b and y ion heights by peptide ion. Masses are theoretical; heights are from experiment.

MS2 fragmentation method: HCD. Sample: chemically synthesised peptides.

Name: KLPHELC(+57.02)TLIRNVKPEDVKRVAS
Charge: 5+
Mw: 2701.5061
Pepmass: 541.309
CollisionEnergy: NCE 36
mzs: [106.05, 177.09, 238.65, 242.19, 303.17, 330.21, 359.72, 387.73, 432.26, 476.30, 500.77, 537.65, 560.35, 564.82, 575.34, 605.34, 609.03, 662.37, 671.38, 682.04, 700.06, 738.41, 743.08, 749.43, 774.45, 787.95, 788.77, 903.49, 913.04, 993.05, 1000.54]
intensities: [32.6, 4.3, 13.0, 10.9, 13.0, 100.0, 6.5, 13.0, 10.9, 10.9, 50.0, 2.2, 26.1, 4.3, 6.5, 6.5, 17.4, 30.4, 4.3, 2.2, 19.6, 4.3, 21.7, 4.3, 13.0, 2.2, 10.9, 4.3, 2.2, 4.3, 19.6]
label: ["y1", "y2", "b4++", "b2", "b5++", "y6++", "b6++", "y7++", "y4", "b4", "y9++", "y14+++", "y5", "y10++", "y15+++", "b5", "y16+++", "y17+++", "y12++", "b17+++", "y18+++", "b12++", "y19+++", "y13++", "y7", "b13++", "y20+++", "y8", "y16++", "y17++", "y9"]

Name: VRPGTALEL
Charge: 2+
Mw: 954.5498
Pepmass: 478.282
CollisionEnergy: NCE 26
mzs: [132.10, 256.18, 261.14, 291.67, 348.21, 374.23, 412.73, 511.30, 582.34, 695.42, 700.39, 824.46]
intensities: [41.0, 23.0, 12.0, 6.0, 19.0, 3.0, 35.0, 6.0, 60.0, 100.0, 19.0, 77.0]
label: ["y1", "b2", "y2", "b6++", "b7++", "y3", "b8++", "b5", "b6", "b7", "y7", "b8"]

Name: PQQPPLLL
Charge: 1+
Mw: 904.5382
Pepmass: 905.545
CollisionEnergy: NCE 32
mzs: [226.12, 354.18, 451.23, 455.32, 552.38, 661.37, 680.43, 774.45]
intensities: [12.0, 14.0, 6.0, 7.0, 100.0, 6.0, 2.0, 6.0]
label: ["b2", "b3", "b4", "y4", "y5", "b6", "y6", "b7"]

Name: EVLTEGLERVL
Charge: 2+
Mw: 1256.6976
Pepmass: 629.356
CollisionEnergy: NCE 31
mzs: [132.10, 229.12, 231.17, 342.20, 387.27, 408.23, 443.25, 458.76, 515.30, 516.31, 629.40, 686.42, 815.46, 916.51, 1027.54, 1029.59]
intensities: [4.0, 25.0, 2.0, 6.0, 4.0, 1.0, 2.0, 2.0, 2.0, 11.0, 100.0, 39.0, 27.0, 36.0, 2.0, 20.0]
label: ["y1", "b2", "y2", "b3", "y3", "y7++", "b4", "y8++", "y9++", "y4", "y5", "y6", "y7", "y8", "b9", "y9"]

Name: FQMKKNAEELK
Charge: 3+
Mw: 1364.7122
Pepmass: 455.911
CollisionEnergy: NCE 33
mzs: [147.11, 260.20, 276.13, 332.19, 389.24, 407.17, 416.23, 424.73, 480.28, 489.25, 518.28, 545.80, 553.77, 589.32, 609.83, 663.36, 703.36, 777.41, 831.46, 848.44, 959.55, 977.49, 1106.53]
intensities: [100.0, 94.4, 67.4, 1.1, 18.0, 1.1, 13.5, 2.2, 42.7, 2.2, 23.6, 69.7, 7.9, 42.7, 18.0, 3.4, 65.2, 2.2, 80.9, 1.1, 22.5, 2.2, 2.2]
label: ["y1", "y2", "b2", "b5++", "y3", "b3", "y7++", "b7++", "y8++", "b8++", "y4", "y9++", "b9++", "y5", "y10++", "b5", "y6", "b6", "y7", "b7", "y8", "b8", "b9"]

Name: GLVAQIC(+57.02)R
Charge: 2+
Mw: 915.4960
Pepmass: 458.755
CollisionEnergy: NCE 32
mzs: [171.11, 175.12, 270.18, 288.65, 324.17, 335.15, 341.22, 448.23, 576.29, 647.33, 746.40]
intensities: [28.0, 10.0, 14.0, 2.0, 1.0, 9.0, 2.0, 20.0, 39.0, 100.0, 40.0]
label: ["b2", "y1", "b3", "y4++", "y5++", "y2", "b4", "y3", "y4", "y5", "y6"]